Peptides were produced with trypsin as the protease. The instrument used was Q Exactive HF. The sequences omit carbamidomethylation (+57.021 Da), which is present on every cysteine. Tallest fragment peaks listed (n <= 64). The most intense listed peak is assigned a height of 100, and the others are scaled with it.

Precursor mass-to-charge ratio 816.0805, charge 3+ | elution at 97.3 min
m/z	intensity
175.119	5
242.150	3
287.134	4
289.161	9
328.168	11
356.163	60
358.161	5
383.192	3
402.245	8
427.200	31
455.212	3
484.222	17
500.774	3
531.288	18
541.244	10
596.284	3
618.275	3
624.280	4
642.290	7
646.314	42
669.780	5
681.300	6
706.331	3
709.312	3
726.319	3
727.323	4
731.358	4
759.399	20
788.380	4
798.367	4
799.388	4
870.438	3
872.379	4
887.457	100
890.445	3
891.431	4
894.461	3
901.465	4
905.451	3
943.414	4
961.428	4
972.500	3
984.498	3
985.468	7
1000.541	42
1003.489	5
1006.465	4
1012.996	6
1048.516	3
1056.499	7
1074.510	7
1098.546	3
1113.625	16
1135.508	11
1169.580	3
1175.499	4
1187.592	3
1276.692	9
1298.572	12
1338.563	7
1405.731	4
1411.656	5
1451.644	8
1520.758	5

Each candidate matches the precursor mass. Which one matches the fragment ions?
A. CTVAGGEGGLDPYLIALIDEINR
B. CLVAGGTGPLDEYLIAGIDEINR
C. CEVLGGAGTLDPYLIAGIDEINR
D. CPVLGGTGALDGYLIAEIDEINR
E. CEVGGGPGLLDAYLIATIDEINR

Best fit: B

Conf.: 0.99
Annotation: y1 = 175.119, y2 = 289.161, y3 = 402.245, y4 = 531.288, y5 = 646.314, y6 = 759.399, y8 = 887.457, y9 = 1000.541, y9 2+ = 500.774, y10 = 1113.625, y11 = 1276.692, y12 = 1405.731, y13 = 1520.758, y16 2+ = 894.461, y7-NH3 = 799.388, y8-NH3 = 870.438, internal-IAG = 242.150, internal-AGGT = 287.134, internal-LDE = 358.161, internal-GPLD = 383.192, internal-PLDE = 455.212, internal-PLDEY = 618.275, internal-PLDEYL = 731.358